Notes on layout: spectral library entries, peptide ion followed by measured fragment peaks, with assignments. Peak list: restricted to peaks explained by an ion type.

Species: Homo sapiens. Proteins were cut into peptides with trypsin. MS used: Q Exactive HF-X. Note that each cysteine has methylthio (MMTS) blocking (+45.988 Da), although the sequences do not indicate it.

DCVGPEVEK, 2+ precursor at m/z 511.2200
picco 102.056 int. 119 (E immonium)
picco 129.102 int. 115 (y(1)-H2O+)
picco 130.087 int. 72 (y(1)-NH3+)
picco 147.113 int. 136 (y(1)+)
picco 237.036 int. 1000 (a(2)+)
picco 258.145 int. 154 (y(2)-H2O+)
picco 265.031 int. 494 (b(2)+)
picco 266.113 int. 38 (GPE-H2O internal)
picco 276.155 int. 144 (y(2)+)
picco 284.124 int. 386 (GPE internal)
picco 301.162 int. 124 (y(5)++)
picco 326.171 int. 113 (PEV internal)
picco 358.159 int. 43 (EVE internal)
picco 375.224 int. 218 (y(3)+)
picco 383.193 int. 140 (VGPE internal)
picco 455.212 int. 48 (PEVE internal)
picco 486.256 int. 40 (y(4)-H2O+)
picco 504.267 int. 43 (y(4)+)
picco 601.318 int. 304 (y(5)+)
picco 640.332 int. 41 (y(6)-H2O+)
picco 658.340 int. 937 (y(6)+)
picco 757.407 int. 273 (y(7)+)
Assignment confidence: 0.99

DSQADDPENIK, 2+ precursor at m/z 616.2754
picco 101.071 int. 559 (Q immonium)
picco 129.102 int. 120 (y(1)-H2O+)
picco 147.113 int. 161 (y(1)+)
picco 175.071 int. 151 (a(2)+)
picco 203.067 int. 225 (b(2)+)
picco 313.112 int. 232 (b(3)-H2O+)
picco 402.163 int. 163 (b(4)+)
picco 506.240 int. 190 (y(9)-H2O++)
picco 600.336 int. 1000 (y(5)+)
picco 715.360 int. 189 (y(6)+)
picco 830.390 int. 499 (y(7)+)
picco 901.427 int. 650 (y(8)+)
Assignment confidence: 0.99

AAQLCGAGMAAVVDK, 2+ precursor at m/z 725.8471
picco 101.071 int. 362 (Q immonium)
picco 262.140 int. 249 (y(2)+)
picco 271.139 int. 822 (b(3)+)
picco 361.208 int. 261 (y(3)+)
picco 384.223 int. 319 (b(4)+)
picco 533.224 int. 160 (b(5)+)
picco 602.344 int. 256 (y(6)+)
picco 654.809 int. 155 (y(13)++)
picco 661.279 int. 148 (b(7)+)
picco 790.414 int. 616 (y(8)+)
picco 1067.467 int. 1000 (y(11)+)
picco 1180.553 int. 528 (y(12)+)
Assignment confidence: 0.99

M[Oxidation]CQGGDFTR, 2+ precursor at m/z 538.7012
picco 101.071 int. 179 (Q immonium)
picco 120.081 int. 76 (F immonium)
picco 175.118 int. 203 (y(1)+)
picco 233.040 int. 77 (b(2)-CH4SO+)
picco 259.141 int. 83 (y(2)-NH3+)
picco 269.046 int. 55 (a(2)+)
picco 276.166 int. 105 (y(2)+)
picco 297.039 int. 138 (b(2)+)
picco 361.100 int. 145 (b(3)-CH4SO+)
picco 381.678 int. 93 (y(7)-H2O++)
picco 382.175 int. 79 (y(7)-NH3++)
picco 423.235 int. 470 (y(3)+)
picco 425.096 int. 104 (b(3)+)
picco 506.701 int. 63 (p-CH4SO++)
picco 595.284 int. 187 (y(5)+)
picco 652.305 int. 1000 (y(6)+)
picco 762.351 int. 102 (y(7)-H2O+)
picco 763.337 int. 350 (y(7)-NH3+)
picco 780.361 int. 365 (y(7)+)
picco 929.356 int. 249 (y(8)+)
Assignment confidence: 0.99